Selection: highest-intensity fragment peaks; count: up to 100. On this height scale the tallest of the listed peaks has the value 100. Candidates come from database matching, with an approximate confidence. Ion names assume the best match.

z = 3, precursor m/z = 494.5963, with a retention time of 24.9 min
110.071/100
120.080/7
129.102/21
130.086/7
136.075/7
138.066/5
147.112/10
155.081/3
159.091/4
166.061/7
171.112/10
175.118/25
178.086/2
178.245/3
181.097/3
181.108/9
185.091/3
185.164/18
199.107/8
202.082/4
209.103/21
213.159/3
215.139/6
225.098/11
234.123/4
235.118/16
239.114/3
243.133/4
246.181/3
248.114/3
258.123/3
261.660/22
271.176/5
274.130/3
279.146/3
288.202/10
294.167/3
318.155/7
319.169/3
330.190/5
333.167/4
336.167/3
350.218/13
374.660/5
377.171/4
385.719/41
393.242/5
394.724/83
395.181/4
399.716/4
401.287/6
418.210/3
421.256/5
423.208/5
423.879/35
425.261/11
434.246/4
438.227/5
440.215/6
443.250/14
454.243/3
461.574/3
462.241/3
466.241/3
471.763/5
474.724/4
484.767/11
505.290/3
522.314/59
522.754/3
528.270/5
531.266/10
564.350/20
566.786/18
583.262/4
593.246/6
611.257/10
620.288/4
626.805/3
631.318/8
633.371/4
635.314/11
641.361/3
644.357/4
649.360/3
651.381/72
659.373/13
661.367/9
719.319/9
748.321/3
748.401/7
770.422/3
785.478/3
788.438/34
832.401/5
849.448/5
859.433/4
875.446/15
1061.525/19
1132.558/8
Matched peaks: 175.12 is y1 | 288.20 is y2 | 425.26 is y3 | 522.31 is y4 | 261.66 is y4 2+ | 659.37 is y5 | 330.19 is y5 2+ | 875.45 is y7 | 438.23 is y7 2+ | 1061.53 is y8 | 531.27 is y8 2+ | 1132.56 is y9 | 566.79 is y9 2+ | 635.31 is y10 2+ | 423.88 is y10 3+ | 461.57 is y11 3+ | 213.16 is b2 | 350.22 is b3 | 421.26 is b4 | 271.18 is y2-NH3 | 505.29 is y4-NH3 | 522.75 is y8-NH3 2+ | 626.81 is y10-NH3 2+ | 185.16 is a2 | 395.18 is int. HAW | 110.07 is Imm-H | 159.09 is Imm-W
Suggested sequence: VIHAWSEHPHLR 99%
Modifications: none | Share of listed intensity explained: 40% | Bond coverage: 10 of 11 | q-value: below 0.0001
Likely co-fragmented peptide: TPHSYILR [z=2] - 199.11 is b2 | 336.17 is b3 | 401.29 is y3 | 564.35 is y4 | 651.38 is y5 | 788.44 is y6

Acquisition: The sample under study is from Prevotella intermedia ATCC 25611 = DSM 20706. Sample details: strain: ATCC 25611; medium: brain-heart infusion and tryptic soy broth with hemin, vitamin K and cysteine; time: 24 h growth. The peptides result from digestion with trypsin. Tandem mass spectra were obtained on Orbitrap Fusion Lumos.